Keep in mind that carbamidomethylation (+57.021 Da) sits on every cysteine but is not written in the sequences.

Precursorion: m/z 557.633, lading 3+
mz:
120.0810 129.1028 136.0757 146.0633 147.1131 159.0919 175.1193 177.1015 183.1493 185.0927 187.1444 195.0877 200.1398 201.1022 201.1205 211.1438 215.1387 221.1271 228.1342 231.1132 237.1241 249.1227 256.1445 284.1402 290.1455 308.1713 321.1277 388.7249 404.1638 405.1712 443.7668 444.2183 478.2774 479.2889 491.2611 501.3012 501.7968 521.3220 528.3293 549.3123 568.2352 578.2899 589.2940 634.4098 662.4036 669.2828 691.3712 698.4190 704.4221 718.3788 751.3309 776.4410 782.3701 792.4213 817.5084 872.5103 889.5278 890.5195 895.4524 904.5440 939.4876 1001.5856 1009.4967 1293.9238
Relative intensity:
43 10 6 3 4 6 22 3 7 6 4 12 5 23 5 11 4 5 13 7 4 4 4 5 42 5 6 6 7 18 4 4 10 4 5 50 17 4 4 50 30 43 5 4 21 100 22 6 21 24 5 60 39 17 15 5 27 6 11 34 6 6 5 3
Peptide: GHLGLAINLITYDDR
Assignment confidence: 99%
Alternatives: nothing close
Cleavages seen: 12 of 14; Neutral mass: 1669.877 Da
Interpreted peaks: 136.0757 (imm Y), 175.1193 (y1), 187.1444 (int IT-CO), 195.0877 (b2), 200.1398 (int IN-CO), 215.1387 (int IT), 228.1342 (int IN), 290.1455 (y2), 308.1713 (b3), 388.7249 (b8^2+), 405.1712 (y3), 478.2774 (b5), 521.3220 (a6), 549.3123 (b6), 568.2352 (y4), 662.4036 (b7), 669.2828 (y5), 691.3712 (b13^2+), 776.4410 (b8), 782.3701 (y6), 889.5278 (b9), 895.4524 (y7), 1009.4967 (y8)

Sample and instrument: Derived from Homo sapiens. Experimental condition: run type: fraction series; strain: Hep3B; material: cells; health: hepatocellular carcinoma; method: Q Exactive, data-dependent LC-MS/MS; fraction: fraction 14. How were the ions fragmented? By HCD.